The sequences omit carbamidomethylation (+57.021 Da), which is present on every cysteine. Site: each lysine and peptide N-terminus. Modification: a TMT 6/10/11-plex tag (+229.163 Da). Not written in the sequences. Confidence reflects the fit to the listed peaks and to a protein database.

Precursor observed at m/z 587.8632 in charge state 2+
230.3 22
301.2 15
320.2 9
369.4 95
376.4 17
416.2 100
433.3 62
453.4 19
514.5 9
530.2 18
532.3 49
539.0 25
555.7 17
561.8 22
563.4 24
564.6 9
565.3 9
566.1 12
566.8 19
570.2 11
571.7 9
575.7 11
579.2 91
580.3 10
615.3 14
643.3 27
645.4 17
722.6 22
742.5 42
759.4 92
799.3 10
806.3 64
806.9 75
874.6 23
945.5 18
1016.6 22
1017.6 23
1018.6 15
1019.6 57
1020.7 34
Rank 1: ADNLVGK (0.99)
Chemical formula: C46[13C]8H93N11[15N]2O15
Monoisotopic mass: 1173.7123 Da
Error: -0.4 ppm
Backbone bonds with an ion: 6 of 6
From protein: 1-phosphatidylinositol-3-phosphate 5-kinase (PAPYR_8462, A0ABQ8UHQ3)
Peak assignments: 376.4 [y1 +K], 433.3 [y2 +G], 532.3 [y3 +V], 645.4 [y4 +L], 759.4 [y5 +N], 874.6 [y6 +D], 301.2 [b1 +A], 416.2 [b2 +D], 530.2 [b3 +N], 643.3 [b4 +L], 742.5 [b5 +V], 799.3 [b6 +G], 615.3 [a4], 579.2 [prec-H2O 2+]

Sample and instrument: The biological material was derived from Paratrimastix pyriformis. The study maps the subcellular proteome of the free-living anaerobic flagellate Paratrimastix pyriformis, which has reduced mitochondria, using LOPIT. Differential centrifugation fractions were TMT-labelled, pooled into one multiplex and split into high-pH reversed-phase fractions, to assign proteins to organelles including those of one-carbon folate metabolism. Experimental condition: material: cells; tmt channels: differential centrifugation subcellular fractions (LOPIT). The peptides result from digestion with trypsin. The instrument was Orbitrap Fusion, and the fragmentation method was CID. Expect fragment mass errors of up to 0.5 m/z.